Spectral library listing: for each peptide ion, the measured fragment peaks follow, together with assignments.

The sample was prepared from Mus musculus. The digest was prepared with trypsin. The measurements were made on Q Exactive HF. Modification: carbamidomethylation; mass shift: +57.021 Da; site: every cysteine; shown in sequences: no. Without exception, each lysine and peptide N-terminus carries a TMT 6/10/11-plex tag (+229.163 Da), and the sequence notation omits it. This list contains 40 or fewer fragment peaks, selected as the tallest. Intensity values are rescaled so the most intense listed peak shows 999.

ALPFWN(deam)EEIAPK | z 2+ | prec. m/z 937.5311
110.072|97
120.081|153 imm. F
136.076|116
159.092|98 imm. W
169.097|46 int. AP
173.150|55
175.119|72
175.156|51
176.160|63
188.160|69
211.144|44 int. LP
217.134|127 int. PF-CO
230.170|999 intact tag
245.129|151 int. PF
273.213|331 a1
301.208|960 b1
315.259|42
343.254|51
374.120|48 int. N(deam)EE
376.276|380 y1
386.297|229 a2
414.292|573 b2
431.208|59 int. PFW
473.329|871 y2
487.272|72
511.345|45 b3
544.366|220 y3
546.235|43 int. PFWN(deam)
558.309|157
630.422|73 a4
657.452|78 y4
658.410|117 b4
786.492|41 y5
816.500|70 a5
844.496|43 b5
915.533|85 y6
959.523|60 b6
1030.563|50 y7
1217.606|43 b8
1218.611|44 b8+i
Confidence: 0.99